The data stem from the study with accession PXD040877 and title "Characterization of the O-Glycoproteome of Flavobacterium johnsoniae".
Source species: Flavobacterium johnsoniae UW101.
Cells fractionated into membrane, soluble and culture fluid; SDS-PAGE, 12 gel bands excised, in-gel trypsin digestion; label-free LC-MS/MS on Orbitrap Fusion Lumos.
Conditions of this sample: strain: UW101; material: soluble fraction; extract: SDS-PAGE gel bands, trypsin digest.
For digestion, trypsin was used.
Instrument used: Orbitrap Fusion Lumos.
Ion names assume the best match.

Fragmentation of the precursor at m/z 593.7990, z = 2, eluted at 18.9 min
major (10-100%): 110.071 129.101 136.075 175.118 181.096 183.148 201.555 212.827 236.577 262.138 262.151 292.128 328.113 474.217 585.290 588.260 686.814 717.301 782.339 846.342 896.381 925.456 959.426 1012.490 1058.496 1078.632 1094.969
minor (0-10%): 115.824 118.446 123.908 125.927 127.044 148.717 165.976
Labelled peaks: y1-H2O = 129.101, y2 = 262.138, internal PDD = 328.113, y4 = 474.217, prec-NH3++ = 585.290, y5 = 588.260, y6 = 717.301, y7 = 846.342, b8 = 925.456, y8 = 959.426, y9 = 1058.496
Peptide matches:
1) KVIEENPDDK (very strong)
Molecular formula: C50H83N13O20 | Precursor error: -3.6 ppm | Bond coverage: 7 of 9 | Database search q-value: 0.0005 | Protein: ATP-binding protein (Fjoh_3012, A5FFI7) | Location: 545-554